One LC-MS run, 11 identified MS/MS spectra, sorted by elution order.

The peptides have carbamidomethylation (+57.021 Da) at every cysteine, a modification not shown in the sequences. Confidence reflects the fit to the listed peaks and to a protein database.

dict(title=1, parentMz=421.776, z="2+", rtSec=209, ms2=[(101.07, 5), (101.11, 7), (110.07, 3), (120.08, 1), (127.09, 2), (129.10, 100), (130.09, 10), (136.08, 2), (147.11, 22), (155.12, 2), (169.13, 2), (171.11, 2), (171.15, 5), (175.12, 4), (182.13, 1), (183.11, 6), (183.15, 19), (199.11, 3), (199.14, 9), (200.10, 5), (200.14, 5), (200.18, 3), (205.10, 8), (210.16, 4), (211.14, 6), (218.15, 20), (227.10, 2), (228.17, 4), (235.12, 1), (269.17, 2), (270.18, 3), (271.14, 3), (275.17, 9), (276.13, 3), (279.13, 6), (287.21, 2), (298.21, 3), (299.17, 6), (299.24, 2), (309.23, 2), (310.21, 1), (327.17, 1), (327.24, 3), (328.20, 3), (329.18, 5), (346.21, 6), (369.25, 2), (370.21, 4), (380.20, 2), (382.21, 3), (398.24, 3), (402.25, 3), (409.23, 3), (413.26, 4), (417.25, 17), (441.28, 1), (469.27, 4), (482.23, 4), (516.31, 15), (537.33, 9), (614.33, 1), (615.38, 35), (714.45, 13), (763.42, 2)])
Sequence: KVVVAQAK
Confidence: very high
Species: Chlamydomonas reinhardtii
Observed mass: 841.537 Da
Fragment ions:
147.11: y_1
218.15: y_2
346.21: y_3
417.25: y_4
516.31: y_5
615.38: y_6
714.45: y_7
228.17: b_2
327.24: b_3
129.10: y_1-H2O
130.09: y_1-NH3
200.14: y_2-H2O
328.20: y_3-H2O
329.18: y_3-NH3
210.16: b_2-H2O
211.14: b_2-NH3
309.23: b_3-H2O
310.21: b_3-NH3
101.11: a_1
200.18: a_2
299.24: a_3
413.26: prec-NH3(2+)
270.18: internal VVA
271.14: internal AQA
298.21: internal VVV
299.17: internal VAQ
369.25: internal VVVA
370.21: internal VAQA
398.24: internal VVAQ
101.07: imm. Q

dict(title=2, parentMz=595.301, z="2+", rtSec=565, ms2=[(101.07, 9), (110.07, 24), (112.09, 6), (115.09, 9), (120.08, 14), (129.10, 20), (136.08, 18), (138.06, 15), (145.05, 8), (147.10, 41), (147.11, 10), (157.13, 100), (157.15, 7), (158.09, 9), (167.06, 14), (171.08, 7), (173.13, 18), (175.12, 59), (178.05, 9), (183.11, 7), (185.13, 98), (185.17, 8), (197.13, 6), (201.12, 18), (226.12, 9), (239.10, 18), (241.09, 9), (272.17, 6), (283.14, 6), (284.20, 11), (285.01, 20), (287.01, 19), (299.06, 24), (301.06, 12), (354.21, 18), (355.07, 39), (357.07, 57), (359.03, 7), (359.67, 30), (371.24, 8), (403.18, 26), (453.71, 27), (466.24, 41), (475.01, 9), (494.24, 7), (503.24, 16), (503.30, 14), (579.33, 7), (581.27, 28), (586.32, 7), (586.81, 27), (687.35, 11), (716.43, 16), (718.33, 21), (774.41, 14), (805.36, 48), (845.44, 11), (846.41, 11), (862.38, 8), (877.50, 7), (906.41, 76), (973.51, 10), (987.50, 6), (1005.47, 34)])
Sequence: ALVTSHDYQR
Confidence: very high
Observed mass: 1188.587 Da
Fragment ions:
175.12: y_1
466.24: y_3
581.27: y_4
718.33: y_5
359.67: y_5(2+)
805.36: y_6
403.18: y_6(2+)
906.41: y_7
453.71: y_7(2+)
1005.47: y_8
503.24: y_8(2+)
185.13: b_2
284.20: b_3
158.09: y_1-NH3
494.24: y_8-H2O(2+)
157.13: a_2
173.13: internal VT-CO
183.11: internal VT-H2O
201.12: internal VT
101.07: imm. Q
110.07: imm. H
112.09: imm. R-NH3
136.08: imm. Y

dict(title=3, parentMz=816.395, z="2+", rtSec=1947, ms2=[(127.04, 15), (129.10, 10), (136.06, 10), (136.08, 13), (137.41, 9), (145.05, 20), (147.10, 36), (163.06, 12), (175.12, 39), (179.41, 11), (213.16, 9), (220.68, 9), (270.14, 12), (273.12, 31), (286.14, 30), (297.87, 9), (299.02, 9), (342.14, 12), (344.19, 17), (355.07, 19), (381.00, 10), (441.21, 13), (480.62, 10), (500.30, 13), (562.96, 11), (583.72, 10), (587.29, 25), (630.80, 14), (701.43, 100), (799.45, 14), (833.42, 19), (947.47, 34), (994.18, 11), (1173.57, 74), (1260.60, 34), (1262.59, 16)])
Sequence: GSAGVSPEGGPAGGYAAAR
Confidence: high
Species: Chlamydomonas reinhardtii
Observed mass: 1630.775 Da
Fragment ions:
175.12: y_1
947.47: y_11
1173.57: y_13
587.29: y_13(2+)
1260.60: y_14
630.80: y_14(2+)
273.12: b_4
441.21: b_6-H2O
136.08: imm. Y

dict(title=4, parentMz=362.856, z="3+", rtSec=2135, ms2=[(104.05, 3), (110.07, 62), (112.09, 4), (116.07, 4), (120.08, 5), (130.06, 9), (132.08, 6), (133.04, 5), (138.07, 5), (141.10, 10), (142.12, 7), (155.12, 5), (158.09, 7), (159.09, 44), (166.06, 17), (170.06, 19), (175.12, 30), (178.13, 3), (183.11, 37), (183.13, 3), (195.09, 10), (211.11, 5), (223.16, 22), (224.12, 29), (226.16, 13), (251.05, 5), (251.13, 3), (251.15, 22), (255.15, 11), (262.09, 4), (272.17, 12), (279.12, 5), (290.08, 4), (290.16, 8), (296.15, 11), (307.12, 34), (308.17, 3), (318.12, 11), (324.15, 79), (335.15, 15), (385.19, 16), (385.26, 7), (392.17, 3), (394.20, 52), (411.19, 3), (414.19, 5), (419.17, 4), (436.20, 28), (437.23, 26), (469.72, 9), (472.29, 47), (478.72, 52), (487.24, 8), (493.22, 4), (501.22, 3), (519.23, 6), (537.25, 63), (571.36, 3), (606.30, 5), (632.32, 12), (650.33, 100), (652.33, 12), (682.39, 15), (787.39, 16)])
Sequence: LWHLTTCR
Confidence: very high
Observed mass: 1085.546 Da
Fragment ions:
175.12: y_1
335.15: y_2
436.20: y_3
537.25: y_4
650.33: y_5
787.39: y_6
394.20: y_6(2+)
487.24: y_7(2+)
437.23: b_3
158.09: y_1-NH3
318.12: y_2-NH3
419.17: y_3-NH3
519.23: y_4-H2O
632.32: y_5-H2O
385.19: y_6-H2O(2+)
478.72: y_7-NH3(2+)
272.17: a_2
223.16: internal HL-CO
251.15: internal HL
262.09: internal TC
296.15: internal WH-CO
324.15: internal WH
110.07: imm. H
112.09: imm. R-NH3
133.04: imm. C(cam)
159.09: imm. W

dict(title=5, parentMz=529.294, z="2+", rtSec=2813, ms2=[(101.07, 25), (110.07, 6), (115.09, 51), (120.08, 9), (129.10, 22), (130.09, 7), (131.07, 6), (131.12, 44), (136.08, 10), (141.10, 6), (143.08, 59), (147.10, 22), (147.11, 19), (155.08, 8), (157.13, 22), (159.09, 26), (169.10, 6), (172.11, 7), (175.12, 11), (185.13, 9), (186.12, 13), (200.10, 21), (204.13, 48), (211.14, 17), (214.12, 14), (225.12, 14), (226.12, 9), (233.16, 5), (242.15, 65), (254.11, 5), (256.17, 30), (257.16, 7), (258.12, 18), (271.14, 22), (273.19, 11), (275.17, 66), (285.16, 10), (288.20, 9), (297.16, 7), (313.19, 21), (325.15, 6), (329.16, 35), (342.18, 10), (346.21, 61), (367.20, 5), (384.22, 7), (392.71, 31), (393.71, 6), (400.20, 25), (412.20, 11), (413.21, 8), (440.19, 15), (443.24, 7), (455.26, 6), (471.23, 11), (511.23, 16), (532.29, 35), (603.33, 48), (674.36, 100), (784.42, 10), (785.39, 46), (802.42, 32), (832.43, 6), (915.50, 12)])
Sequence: AALQAAWAAGK
Confidence: very high
Species: Chlamydomonas reinhardtii
Observed mass: 1056.573 Da
Fragment ions:
147.11: y_1
204.13: y_2
275.17: y_3
346.21: y_4
532.29: y_5
603.33: y_6
674.36: y_7
802.42: y_8
915.50: y_9
143.08: b_2
256.17: b_3
384.22: b_4
455.26: b_5
129.10: y_1-H2O
130.09: y_1-NH3
186.12: y_2-H2O
785.39: y_8-NH3
367.20: b_4-NH3
115.09: a_2
157.13: internal AL-CO
172.11: internal QA-CO
185.13: internal AL
200.10: internal QA
242.15: internal LQ
258.12: internal AW
271.14: internal QAA
313.19: internal ALQ
329.16: internal AAW
400.20: internal AAWA
101.07: imm. Q
159.09: imm. W

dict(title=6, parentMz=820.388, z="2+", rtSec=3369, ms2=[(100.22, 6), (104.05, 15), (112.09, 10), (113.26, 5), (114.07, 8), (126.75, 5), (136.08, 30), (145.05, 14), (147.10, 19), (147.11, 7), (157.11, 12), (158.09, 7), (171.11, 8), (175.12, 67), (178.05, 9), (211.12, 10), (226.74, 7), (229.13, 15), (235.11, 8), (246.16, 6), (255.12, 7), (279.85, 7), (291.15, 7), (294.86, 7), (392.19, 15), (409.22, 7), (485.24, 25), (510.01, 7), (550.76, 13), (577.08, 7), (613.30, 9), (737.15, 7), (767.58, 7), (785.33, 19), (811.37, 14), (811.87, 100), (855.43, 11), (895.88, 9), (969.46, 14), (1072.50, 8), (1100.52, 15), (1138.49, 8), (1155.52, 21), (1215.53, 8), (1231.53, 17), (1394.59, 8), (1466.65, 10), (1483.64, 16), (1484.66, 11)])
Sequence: RAQEQLENMMYAR
Confidence: very high
Observed mass: 1638.761 Da
Fragment ions:
175.12: y_1
246.16: y_2
409.22: y_3
785.33: y_6
1155.52: y_9
1483.64: y_12
485.24: b_4
613.30: b_5
855.43: b_7
969.46: b_8
1100.52: b_9
550.76: b_9(2+)
1231.53: b_10
157.11: y_1-H2O
158.09: y_1-NH3
229.13: y_2-NH3
392.19: y_3-NH3
1138.49: y_9-NH3
1466.65: y_12-NH3
211.12: b_2-NH3
811.37: prec-H2O(2+)
811.87: prec-NH3(2+)
235.11: internal YA
104.05: imm. M
112.09: imm. R-NH3
136.08: imm. Y

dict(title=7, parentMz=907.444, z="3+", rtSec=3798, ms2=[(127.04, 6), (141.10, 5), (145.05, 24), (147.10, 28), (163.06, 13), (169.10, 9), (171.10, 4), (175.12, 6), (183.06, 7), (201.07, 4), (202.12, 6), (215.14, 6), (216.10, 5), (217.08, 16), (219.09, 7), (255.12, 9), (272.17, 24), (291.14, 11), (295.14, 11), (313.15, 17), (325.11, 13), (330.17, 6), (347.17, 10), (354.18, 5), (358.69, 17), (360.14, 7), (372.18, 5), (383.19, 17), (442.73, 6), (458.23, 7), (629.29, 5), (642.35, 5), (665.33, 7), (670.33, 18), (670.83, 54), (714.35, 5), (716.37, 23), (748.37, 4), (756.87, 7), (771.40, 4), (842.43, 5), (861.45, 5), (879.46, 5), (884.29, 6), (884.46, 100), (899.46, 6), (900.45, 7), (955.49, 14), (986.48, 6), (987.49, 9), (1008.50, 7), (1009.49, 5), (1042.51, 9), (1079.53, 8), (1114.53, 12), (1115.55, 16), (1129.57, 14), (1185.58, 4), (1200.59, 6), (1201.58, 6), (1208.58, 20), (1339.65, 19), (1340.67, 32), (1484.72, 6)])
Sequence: AQHNTLTLEAEPSQASSAPAPASGAASR
Confidence: high
Species: Chlamydomonas reinhardtii
Observed mass: 2719.310 Da
Fragment ions:
175.12: y_1
716.37: y_8
358.69: y_8(2+)
884.46: y_10
442.73: y_10(2+)
955.49: y_11
1042.51: y_12
1129.57: y_13
1200.59: y_14
756.87: y_17(2+)
665.33: b_6
879.46: b_8
1008.50: b_9
1079.53: b_10
1208.58: b_11
748.37: b_7-H2O
861.45: b_8-H2O
1185.58: b_25-H2O(2+)
216.10: internal ASG
295.14: internal PSQ-H2O
313.15: internal PSQ

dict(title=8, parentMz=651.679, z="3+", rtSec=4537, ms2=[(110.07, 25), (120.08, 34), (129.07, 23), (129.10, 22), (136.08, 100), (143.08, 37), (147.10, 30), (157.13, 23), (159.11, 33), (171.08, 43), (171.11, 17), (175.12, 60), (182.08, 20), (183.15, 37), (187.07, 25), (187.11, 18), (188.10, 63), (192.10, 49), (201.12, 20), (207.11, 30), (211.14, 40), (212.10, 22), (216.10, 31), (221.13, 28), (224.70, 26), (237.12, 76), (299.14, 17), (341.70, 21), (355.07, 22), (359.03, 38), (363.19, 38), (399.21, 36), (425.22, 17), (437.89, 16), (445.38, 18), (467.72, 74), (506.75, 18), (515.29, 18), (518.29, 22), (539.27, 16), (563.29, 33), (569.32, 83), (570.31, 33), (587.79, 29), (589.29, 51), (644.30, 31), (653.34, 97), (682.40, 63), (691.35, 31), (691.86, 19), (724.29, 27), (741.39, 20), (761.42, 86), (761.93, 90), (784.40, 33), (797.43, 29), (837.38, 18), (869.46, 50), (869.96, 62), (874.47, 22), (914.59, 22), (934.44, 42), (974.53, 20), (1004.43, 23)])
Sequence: NTTDVRPTSALDLGLHSR
Confidence: high
Species: Chlamydomonas reinhardtii
Observed mass: 1952.015 Da
Fragment ions:
175.12: y_1
399.21: y_3
569.32: y_5
682.40: y_6
341.70: y_6(2+)
797.43: y_7
761.42: y_14(2+)
869.46: y_16(2+)
216.10: b_2
784.40: b_7
299.14: b_3-H2O
188.10: a_2
110.07: imm. H
761.93: y_14(2+) iso1
869.96: y_16(2+) iso1

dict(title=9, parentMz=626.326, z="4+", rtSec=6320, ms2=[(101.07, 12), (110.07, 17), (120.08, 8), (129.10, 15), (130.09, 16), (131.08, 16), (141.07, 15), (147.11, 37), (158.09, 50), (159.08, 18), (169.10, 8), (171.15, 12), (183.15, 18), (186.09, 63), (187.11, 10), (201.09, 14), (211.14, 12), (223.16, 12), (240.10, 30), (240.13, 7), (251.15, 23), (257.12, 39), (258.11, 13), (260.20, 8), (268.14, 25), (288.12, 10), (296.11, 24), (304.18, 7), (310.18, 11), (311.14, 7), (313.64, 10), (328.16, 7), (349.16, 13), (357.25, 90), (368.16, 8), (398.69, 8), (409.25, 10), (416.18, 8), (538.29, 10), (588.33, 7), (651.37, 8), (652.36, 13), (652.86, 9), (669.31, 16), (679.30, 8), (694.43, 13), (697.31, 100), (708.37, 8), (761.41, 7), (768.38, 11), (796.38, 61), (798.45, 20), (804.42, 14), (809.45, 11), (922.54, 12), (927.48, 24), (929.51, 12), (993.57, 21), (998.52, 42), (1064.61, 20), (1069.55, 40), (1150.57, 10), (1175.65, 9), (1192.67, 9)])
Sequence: HLASCGAVVSAEQQAALDHSIPIK
Confidence: very high
Species: Chlamydomonas reinhardtii
Observed mass: 2501.275 Da
Fragment ions:
147.11: y_1
260.20: y_2
357.25: y_3
694.43: y_6
809.45: y_7
922.54: y_8
993.57: y_9
1064.61: y_10
1192.67: y_11
804.42: y_15(2+)
251.15: b_2
313.64: b_6(2+)
697.31: b_7
349.16: b_7(2+)
796.38: b_8
398.69: b_8(2+)
129.10: y_1-H2O
130.09: y_1-NH3
1175.65: y_11-NH3
588.33: y_11-NH3(2+)
304.18: b_3-H2O
679.30: b_7-H2O
223.16: a_2
669.31: a_7
768.38: a_8
131.08: internal AS-CO
141.07: internal AS-H2O
159.08: internal AS
169.10: internal VS-H2O
183.15: internal IP-CO
187.11: internal VS
201.09: internal AE
211.14: internal IP
240.10: internal EQ-H2O
257.12: internal QQ
258.11: internal EQ
288.12: internal SAE
328.16: internal QQA
416.18: internal SAEQ
101.07: imm. Q
110.07: imm. H

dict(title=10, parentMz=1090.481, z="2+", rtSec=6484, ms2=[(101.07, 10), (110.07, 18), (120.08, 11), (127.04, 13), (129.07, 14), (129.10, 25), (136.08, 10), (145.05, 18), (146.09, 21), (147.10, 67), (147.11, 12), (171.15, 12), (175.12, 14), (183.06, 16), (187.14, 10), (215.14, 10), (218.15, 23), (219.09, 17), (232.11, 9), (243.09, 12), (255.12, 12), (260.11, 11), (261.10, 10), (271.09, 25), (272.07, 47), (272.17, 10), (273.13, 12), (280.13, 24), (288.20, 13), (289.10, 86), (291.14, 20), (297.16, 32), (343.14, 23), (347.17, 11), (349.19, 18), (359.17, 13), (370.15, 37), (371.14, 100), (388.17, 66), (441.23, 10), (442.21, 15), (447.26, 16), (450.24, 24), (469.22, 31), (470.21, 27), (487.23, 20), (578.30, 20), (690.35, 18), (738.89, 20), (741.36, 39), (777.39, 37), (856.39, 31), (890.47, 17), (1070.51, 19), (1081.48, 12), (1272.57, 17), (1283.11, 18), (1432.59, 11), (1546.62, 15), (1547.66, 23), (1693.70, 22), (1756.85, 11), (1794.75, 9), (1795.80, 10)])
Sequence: QCVVFNCSDTLDYQTMAK
Confidence: very high
Observed mass: 2178.947 Da
Fragment ions:
147.11: y_1
218.15: y_2
349.19: y_3
450.24: y_4
578.30: y_5
741.36: y_6
856.39: y_7
1070.51: y_9
1272.57: y_11
1432.59: y_12
1693.70: y_14
289.10: b_2
388.17: b_3
487.23: b_4
129.10: y_1-H2O
271.09: b_2-H2O
272.07: b_2-NH3
370.15: b_3-H2O
371.14: b_3-NH3
469.22: b_4-H2O
470.21: b_4-NH3
101.07: a_1
261.10: a_2
1081.48: prec-H2O(2+)
187.14: internal TL-CO
215.14: internal TL
232.11: internal CV-CO
260.11: internal CV
359.17: internal CVV
120.08: imm. F
136.08: imm. Y

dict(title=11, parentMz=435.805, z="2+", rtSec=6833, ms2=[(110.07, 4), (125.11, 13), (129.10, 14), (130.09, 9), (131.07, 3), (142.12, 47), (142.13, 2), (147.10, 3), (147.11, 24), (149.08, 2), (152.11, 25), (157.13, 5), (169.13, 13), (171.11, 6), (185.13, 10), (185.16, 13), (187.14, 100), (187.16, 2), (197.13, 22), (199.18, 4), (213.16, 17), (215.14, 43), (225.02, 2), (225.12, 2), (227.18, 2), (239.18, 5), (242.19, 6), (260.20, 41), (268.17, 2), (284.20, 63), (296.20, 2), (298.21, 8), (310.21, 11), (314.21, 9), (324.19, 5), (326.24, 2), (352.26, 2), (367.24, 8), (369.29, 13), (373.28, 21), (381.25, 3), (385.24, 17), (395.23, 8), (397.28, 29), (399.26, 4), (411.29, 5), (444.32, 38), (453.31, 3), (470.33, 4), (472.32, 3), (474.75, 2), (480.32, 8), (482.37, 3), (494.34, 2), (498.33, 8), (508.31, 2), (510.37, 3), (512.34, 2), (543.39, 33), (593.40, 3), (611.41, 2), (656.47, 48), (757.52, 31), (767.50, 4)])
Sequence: LTLVALLK
Confidence: very high
Species: Chlamydomonas reinhardtii
Observed mass: 869.595 Da
Fragment ions:
147.11: y_1
260.20: y_2
373.28: y_3
444.32: y_4
543.39: y_5
656.47: y_6
757.52: y_7
215.14: b_2
498.33: b_5
611.41: b_6
129.10: y_1-H2O
130.09: y_1-NH3
242.19: y_2-H2O
197.13: b_2-H2O
310.21: b_3-H2O
480.32: b_5-H2O
593.40: b_6-H2O
187.14: a_2
470.33: a_5
157.13: internal AL-CO
171.11: internal VA
185.13: internal AL
185.16: internal LV-CO
199.18: internal LL-CO
213.16: internal LV
227.18: internal LL
284.20: internal LVA
296.20: internal TLV-H2O
298.21: internal ALL
314.21: internal TLV
385.24: internal TLVA
397.28: internal LVAL

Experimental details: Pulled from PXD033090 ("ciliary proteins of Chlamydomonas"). Organism(s): Chlamydomonas reinhardtii. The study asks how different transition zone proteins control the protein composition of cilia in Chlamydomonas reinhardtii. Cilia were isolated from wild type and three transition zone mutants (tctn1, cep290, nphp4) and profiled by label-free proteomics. Recorded for this sample: strain: 21gr (CC-1690, mt+); genotype: wild type; material: cilia. Protein cleavage by trypsin. Setup: Q Exactive HF, HCD.